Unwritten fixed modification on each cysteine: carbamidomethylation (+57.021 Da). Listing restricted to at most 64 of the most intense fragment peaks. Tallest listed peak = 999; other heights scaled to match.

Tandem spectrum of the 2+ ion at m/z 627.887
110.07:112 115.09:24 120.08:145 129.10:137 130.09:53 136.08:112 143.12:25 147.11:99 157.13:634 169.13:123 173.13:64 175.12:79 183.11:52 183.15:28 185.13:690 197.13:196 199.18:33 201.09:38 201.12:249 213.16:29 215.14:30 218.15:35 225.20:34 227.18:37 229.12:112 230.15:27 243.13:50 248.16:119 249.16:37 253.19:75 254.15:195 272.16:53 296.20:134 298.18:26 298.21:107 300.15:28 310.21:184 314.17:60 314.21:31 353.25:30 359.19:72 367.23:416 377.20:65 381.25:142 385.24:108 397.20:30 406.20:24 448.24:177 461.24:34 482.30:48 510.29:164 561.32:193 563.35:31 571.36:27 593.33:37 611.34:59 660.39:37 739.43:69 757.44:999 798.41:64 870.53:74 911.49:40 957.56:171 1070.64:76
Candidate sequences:
- ALLSIPVLAETK [99%]
Modifications: none | Elemental formula: C58H103N13O17 | Share of listed intensity explained: 79% | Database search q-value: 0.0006
Peak assignments: y_7 (757.44); b_2 (185.13); a_2 (157.13); b_4-H2O (367.23); int(LS) (201.12); int(PV) (197.13); y_5 (561.32); int(IPV) (310.21); y_4 (448.24); y_9 (957.56); int(PVLAE) (510.29); int(PVLA) (381.25); y_1-H2O (129.10); int(LLS-H2O) (296.20); int(PV-CO) (169.13); y_2 (248.16); b_4 (385.24); b_3 (298.21); y_1 (147.11); y_10 (1070.64); y_8 (870.53); y_3-H2O (359.19); y_7-H2O (739.43); y_3 (377.20); int(LS-CO) (173.13); int(LAE) (314.17); int(PVLAET) (611.34); y_1-NH3 (130.09); int(LS-H2O) (183.11); int(AE) (201.09); int(LL) (227.18); y_6 (660.39); int(LL-CO) (199.18); int(LLS) (314.21); int(VL) (213.16); y_2-H2O (230.15); int(SIP) (298.18)

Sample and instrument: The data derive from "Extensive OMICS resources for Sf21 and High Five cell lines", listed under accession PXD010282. Species in the dataset: Spodoptera frugiperda and Trichoplusia ni. The sample: strain: Sf21; material: cells; extract: tryptic peptides, high pH reversed-phase prefractionated; method: MaxQuant Andromeda peak list, HCD FTMS. Cleaved with trypsin. Fragments with a clear isotope pattern were recalculated as singly charged ions.